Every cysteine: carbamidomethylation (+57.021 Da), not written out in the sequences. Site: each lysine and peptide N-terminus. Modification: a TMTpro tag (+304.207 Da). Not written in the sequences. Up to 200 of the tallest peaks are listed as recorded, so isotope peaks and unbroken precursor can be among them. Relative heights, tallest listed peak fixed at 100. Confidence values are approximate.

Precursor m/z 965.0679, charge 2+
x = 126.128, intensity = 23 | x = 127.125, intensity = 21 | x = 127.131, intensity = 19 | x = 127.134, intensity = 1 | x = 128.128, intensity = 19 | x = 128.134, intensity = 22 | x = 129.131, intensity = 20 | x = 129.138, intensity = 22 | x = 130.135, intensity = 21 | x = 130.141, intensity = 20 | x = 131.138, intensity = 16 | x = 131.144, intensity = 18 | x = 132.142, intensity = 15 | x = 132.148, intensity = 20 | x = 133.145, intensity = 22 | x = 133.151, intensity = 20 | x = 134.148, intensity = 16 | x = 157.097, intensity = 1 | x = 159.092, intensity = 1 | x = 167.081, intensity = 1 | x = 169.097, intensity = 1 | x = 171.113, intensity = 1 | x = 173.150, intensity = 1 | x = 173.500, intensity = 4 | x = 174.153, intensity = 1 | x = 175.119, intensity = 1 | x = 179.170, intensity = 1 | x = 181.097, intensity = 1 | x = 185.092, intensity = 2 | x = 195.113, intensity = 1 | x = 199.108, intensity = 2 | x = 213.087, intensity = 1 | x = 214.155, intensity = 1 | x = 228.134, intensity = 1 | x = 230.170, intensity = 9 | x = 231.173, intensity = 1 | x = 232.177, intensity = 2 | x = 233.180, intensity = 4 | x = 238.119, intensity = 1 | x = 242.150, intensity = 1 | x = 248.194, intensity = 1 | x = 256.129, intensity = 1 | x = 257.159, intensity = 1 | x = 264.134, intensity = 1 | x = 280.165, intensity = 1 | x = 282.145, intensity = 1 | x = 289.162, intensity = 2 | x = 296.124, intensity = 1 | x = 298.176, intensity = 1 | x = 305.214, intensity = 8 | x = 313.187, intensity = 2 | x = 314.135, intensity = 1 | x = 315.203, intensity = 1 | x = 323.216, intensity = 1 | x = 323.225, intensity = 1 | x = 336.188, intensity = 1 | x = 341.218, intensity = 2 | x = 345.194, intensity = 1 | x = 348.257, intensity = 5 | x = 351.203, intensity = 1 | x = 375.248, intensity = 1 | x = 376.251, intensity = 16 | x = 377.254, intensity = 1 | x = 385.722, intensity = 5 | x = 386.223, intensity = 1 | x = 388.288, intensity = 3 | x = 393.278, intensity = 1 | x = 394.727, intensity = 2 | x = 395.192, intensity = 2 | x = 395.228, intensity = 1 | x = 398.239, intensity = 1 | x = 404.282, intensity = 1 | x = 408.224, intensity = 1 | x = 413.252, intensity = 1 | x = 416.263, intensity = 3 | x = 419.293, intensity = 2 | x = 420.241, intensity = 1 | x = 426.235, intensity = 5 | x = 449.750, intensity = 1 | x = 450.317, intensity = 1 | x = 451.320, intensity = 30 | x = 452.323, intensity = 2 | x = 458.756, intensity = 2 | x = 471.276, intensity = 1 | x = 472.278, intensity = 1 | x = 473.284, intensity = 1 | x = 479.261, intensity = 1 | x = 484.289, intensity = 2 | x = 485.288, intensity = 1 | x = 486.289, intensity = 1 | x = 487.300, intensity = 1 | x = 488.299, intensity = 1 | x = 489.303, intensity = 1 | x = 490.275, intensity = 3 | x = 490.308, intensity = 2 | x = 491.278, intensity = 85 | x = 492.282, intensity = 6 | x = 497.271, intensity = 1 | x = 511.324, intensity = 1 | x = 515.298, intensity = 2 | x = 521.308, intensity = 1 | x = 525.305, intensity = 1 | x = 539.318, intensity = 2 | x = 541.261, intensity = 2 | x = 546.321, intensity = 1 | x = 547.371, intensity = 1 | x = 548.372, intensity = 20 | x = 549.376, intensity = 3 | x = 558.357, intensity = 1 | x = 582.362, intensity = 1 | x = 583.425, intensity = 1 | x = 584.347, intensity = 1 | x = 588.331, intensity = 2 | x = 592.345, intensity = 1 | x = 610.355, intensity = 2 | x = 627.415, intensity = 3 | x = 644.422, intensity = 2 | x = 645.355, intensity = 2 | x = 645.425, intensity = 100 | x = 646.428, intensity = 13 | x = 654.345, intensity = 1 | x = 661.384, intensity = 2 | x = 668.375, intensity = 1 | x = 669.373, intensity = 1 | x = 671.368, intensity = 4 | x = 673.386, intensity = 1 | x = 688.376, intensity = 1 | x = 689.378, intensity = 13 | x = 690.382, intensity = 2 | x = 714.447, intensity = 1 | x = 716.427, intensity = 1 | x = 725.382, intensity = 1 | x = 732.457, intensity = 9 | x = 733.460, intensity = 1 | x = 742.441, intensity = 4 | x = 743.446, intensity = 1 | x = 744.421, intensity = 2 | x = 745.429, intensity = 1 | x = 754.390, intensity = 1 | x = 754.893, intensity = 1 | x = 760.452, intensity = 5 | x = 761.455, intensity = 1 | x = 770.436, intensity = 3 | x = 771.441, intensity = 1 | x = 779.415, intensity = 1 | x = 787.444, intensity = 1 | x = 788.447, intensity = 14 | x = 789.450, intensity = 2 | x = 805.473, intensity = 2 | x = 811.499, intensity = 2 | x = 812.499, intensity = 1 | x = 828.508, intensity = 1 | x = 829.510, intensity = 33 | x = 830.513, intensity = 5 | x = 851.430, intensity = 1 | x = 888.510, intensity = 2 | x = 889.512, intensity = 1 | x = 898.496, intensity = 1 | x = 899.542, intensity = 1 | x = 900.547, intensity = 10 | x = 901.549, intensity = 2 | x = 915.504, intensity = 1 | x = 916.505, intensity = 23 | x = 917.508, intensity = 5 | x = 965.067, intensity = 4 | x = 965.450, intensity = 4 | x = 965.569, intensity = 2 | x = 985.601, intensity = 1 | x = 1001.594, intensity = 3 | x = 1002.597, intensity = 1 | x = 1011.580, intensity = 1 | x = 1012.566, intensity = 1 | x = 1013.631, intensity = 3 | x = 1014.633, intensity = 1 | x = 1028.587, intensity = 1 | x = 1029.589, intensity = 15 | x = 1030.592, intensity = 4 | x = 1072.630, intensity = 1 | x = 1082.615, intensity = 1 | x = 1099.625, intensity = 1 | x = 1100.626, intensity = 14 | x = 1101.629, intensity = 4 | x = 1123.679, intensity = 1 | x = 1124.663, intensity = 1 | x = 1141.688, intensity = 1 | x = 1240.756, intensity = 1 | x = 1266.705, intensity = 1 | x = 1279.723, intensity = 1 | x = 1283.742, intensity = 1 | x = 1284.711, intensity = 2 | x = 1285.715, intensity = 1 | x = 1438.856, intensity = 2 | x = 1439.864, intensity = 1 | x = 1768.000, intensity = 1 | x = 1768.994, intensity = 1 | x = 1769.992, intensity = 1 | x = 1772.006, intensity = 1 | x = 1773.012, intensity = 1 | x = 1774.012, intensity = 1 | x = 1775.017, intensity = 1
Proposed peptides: {"ADPTVQLAPSPPK": "confident, 99%"}
Molecular formula: C75[13C]14H147N17[15N]4O25
Intensity explained: 87%
Bond coverage: 12 of 12
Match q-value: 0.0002
Source protein: Protein piccolo (Pclo, Q9JKS6)
Position in protein: 3552-3564
Organism: Rattus norvegicus
Precursor neutral mass: 1928.121 Da
Order not fixed by the main ion series: none
Interpreted peaks: y1 at 451.32, y2 at 548.37, y3 at 645.43, y4 at 732.46, y5 at 829.51, y6 at 900.55, y7 at 1013.63, y8 at 1141.69, y9 at 1240.76, y11 at 1438.86, b1 at 376.25, b2 at 491.28, b3 at 588.33, b4 at 689.38, b5 at 788.45, b6 at 916.51, b7 at 1029.59, b8 at 1100.63, b10 at 1284.71, y3-H2O at 627.42, y4-H2O at 714.45, y5-H2O at 811.50, y8-H2O at 1123.68, y8-NH3 at 1124.66, b4-H2O at 671.37, b5-H2O at 770.44, b6-H2O at 898.50, b7-H2O at 1011.58, b7-NH3 at 1012.57, b8-H2O at 1082.62, b10-H2O at 1266.71, a1 at 348.26, a4 at 661.38, a5 at 760.45, a6 at 888.51, a7 at 1001.59, a8 at 1072.63, prec^2+ at 965.07, internal PS-CO at 157.10, internal PS-H2O at 167.08, internal AP at 169.10, internal PT-CO at 171.11, internal PT-H2O at 181.10, internal PS at 185.09, internal PP at 195.11, internal PT at 199.11, internal DP at 213.09, internal QL-CO at 214.16, internal VQ at 228.13, internal APS-H2O at 238.12, internal QL at 242.15, internal APS at 256.13, internal PSP-H2O at 264.13, internal PTV-H2O at 280.17, internal PSP at 282.15, internal DPT-H2O at 296.12, internal PTV at 298.18, internal QLA at 313.19, internal DPT at 314.14, internal VQL at 341.22, internal PTVQ at 426.24, internal PTVQL at 539.32, internal PTVQLA at 610.36, intact tag at 305.21, tag reporter at 126.13, tag reporter at 127.13, tag reporter at 127.13, tag reporter at 127.13, tag reporter at 128.13, tag reporter at 128.13, tag reporter at 129.13, tag reporter at 129.14, tag reporter at 130.14, tag reporter at 130.14, tag reporter at 131.14, tag reporter at 131.14, tag reporter at 132.14, tag reporter at 132.15, tag reporter at 133.15, tag reporter at 133.15, tag reporter at 134.15, b1 isotope at 377.25, y1 isotope at 452.32, b2 isotope at 492.28, y2 isotope at 549.38, y3 isotope at 646.43, b4 isotope at 690.38, y4 isotope at 733.46, a5 isotope at 761.46, b5-H2O isotope at 771.44, b5 isotope at 789.45, y5-H2O isotope at 812.50, y5 isotope at 830.51, a6 isotope at 889.51, y6 isotope at 901.55, b6 isotope at 917.51, prec^2+ isotope at 965.57, a7 isotope at 1002.60, y7 isotope at 1014.63, b7 isotope at 1030.59, b8 isotope at 1101.63, b10 isotope at 1285.72, y11 isotope at 1439.86

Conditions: The material is from Rattus norvegicus. Whole brain lysed in urea, Lys-C and trypsin digestion, 11-plex or 16-plex TMT labelling, offline basic reversed-phase fractionation, acidic LC-MS/MS on Orbitrap Fusion. The sample: material: whole brain. Proteolysis: trypsin. Spectra from Orbitrap Fusion, fragmentation method HCD.